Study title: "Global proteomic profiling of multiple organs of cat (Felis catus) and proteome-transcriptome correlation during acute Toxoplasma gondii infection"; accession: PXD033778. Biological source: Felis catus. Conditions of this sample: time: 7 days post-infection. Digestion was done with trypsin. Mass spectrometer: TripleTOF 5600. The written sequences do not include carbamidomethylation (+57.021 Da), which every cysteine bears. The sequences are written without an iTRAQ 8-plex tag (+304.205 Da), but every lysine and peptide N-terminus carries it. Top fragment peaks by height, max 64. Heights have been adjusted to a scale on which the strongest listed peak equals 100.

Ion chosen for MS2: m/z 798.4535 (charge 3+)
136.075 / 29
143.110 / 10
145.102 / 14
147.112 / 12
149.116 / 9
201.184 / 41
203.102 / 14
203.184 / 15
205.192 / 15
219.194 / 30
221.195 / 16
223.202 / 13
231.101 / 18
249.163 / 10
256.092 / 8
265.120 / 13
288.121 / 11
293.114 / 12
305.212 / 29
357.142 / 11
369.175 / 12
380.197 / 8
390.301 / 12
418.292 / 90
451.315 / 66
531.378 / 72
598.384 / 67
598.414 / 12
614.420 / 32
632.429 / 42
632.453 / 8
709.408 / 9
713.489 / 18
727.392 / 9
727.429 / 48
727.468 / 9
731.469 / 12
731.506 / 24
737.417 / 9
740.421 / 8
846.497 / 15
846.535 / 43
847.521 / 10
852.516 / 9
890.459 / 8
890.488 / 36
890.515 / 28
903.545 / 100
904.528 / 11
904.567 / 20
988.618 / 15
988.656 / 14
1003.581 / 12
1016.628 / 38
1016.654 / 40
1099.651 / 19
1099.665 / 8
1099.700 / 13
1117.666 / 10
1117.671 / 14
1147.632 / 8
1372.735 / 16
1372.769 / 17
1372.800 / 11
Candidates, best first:
1) ILTVDGLTEGSLYEFK [99%]
Modified residues: only the fixed ones
Formula: C96[13C]14H177N23[15N]2O33
Theoretical neutral mass: 2392.3351 Da
Precursor mass error: +1.5 ppm
Intensity explained: 60%
Cleavages seen: 14 of 15
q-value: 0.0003
Protein match: Myomesin 2 (MYOM2, A0ABI7VVK2)
Protein positions: 810-825
Taxon: Felis catus
Order not shown by the fragments: G10-S11
Assignments: Imm-Y = 136.08, int YE-CO = 265.12, int TEG = 288.12, int YE = 293.11, tag ion = 305.21, a1 = 390.30, b1 = 418.29, y1 = 451.32, b2 = 531.38, y2 = 598.38, b3-H2O = 614.42, b3 = 632.43, y3-H2O = 709.41, b4-H2O = 713.49, y3 = 727.43, b4 = 731.51, b5 = 846.54, y4 = 890.49, b6 = 903.55, y5 = 1003.58, b7 = 1016.63, b8-H2O = 1099.67, b8 = 1117.67, y7 = 1147.63, b11-H2O = 1372.77